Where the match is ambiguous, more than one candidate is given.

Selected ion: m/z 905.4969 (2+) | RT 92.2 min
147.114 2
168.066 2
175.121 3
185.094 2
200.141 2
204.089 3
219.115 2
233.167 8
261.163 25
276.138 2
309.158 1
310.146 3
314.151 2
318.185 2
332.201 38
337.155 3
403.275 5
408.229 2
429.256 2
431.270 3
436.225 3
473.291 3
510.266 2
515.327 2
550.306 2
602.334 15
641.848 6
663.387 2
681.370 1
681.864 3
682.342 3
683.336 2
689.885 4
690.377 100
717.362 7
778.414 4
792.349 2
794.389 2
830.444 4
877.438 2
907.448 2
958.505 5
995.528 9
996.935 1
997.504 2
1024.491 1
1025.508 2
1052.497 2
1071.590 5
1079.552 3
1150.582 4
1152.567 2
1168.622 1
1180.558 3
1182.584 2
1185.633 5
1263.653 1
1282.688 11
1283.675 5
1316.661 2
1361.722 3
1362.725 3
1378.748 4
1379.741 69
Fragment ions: 175.121 is y1+ +R, 473.291 is y4+ +QGL, 602.334 is y5+ +E, 717.362 is y6+ +N[Deamidated], 830.444 is y7+ +L, 958.505 is y8+ +Q, 1071.590 is y9+ +L, 1185.633 is y10+ +N, 1282.688 is y11+ +P, 641.848 is y11++, 1379.741 is y12+ +P, 690.377 is y12++, 261.163 is b2+ +LF, 332.201 is b3+ +A, 431.270 is b4+ +V, 1361.722 is y12-H2O+, 1362.725 is y12-NH3+, 681.370 is y12-H2O++, 681.864 is y12-NH3++, 233.167 is a2+, 403.275 is a4+, 219.115 is internal-FA, 309.158 is internal-PPN, 318.185 is internal-FAV, 408.229 is internal-VPPN, 550.306 is internal-PPNLQ, 663.387 is internal-PPNLQL
Possible sequences:
* LFAVPPNLQLN[Deamidated]EQGLR, 99%
Mods: deamidation on N11
Calculated monoisotopic mass: 1808.9785 Da
Mass error: +0.4 ppm
Matched intensity: 78%
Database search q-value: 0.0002
Precursor neutral mass: 1808.979 Da
Stretches of unproven order: L1-F2, Q13-L15

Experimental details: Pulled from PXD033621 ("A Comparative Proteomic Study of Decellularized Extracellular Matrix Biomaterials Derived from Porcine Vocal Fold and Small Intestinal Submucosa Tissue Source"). Organism: Sus scrofa. Sample conditions: material: small intestinal submucosa; treatment: decellularized (commercial). The proteins were cleaved with trypsin. Data acquired on Orbitrap Fusion.